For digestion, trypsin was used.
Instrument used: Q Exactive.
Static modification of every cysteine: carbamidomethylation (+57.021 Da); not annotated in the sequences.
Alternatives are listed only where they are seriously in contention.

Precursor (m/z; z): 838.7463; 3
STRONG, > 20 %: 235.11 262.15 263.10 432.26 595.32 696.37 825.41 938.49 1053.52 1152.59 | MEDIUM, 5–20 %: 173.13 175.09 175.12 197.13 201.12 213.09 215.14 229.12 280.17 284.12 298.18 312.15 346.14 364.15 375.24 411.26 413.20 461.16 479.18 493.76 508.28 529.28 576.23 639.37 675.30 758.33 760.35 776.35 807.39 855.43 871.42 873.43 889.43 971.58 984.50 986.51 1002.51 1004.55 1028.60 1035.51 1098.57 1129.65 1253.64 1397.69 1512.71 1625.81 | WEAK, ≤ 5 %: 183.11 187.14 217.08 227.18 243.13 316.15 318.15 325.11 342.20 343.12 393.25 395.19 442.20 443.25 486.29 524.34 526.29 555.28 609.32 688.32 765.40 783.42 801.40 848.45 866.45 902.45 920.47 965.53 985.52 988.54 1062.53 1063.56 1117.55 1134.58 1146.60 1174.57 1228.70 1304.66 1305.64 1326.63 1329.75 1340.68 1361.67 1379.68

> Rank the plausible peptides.
DFTDPVTLLDGSTVDLETYGISR (99%)

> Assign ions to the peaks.
  175.12 y(1)
  262.15 y(2)
  375.24 y(3)
  432.26 y(4)
  595.32 y(5)
  696.37 y(6)
  825.41 y(7)
  938.49 y(8)
  1053.52 y(9)
  1152.59 y(10)
  1253.64 y(11)
  1340.68 y(12)
  1397.69 y(13)
  1512.71 y(14)
  1625.81 y(15)
  920.47 y(17)^2
  263.10 b(2)
  364.15 b(3)
  479.18 b(4)
  576.23 b(5)
  675.30 b(6)
  776.35 b(7)
  889.43 b(8)
  1002.51 b(9)
  1117.55 b(10)
  1174.57 b(11)
  807.39 y(7)-18
  1035.51 y(9)-18
  1134.58 y(10)-18
  1379.68 y(13)-18
  346.14 b(3)-18
  461.16 b(4)-18
  758.33 b(7)-18
  871.42 b(8)-18
  984.50 b(9)-18
  235.11 a(2)
  173.13 int VT-28
  183.11 int VT-18
  187.14 int TL-28
  197.13 int PV
  201.12 int VT
  213.09 int DP
  215.14 int TL
  217.08 int TD
  227.18 int LL
  229.12 int LD
  243.13 int LE
  280.17 int PVT-18
  298.18 int PVT
  312.15 int DPV
  316.15 int TVD
  342.20 int LLD
  411.26 int PVTL
  413.20 int TDPV
  443.25 int TLLD
  524.34 int PVTLL
  639.37 int PVTLLD

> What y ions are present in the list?
y1, y2, y3, y4, y5, y6, y7, y8, y9, y10, y11, y12, y13, y14, y15 and y17.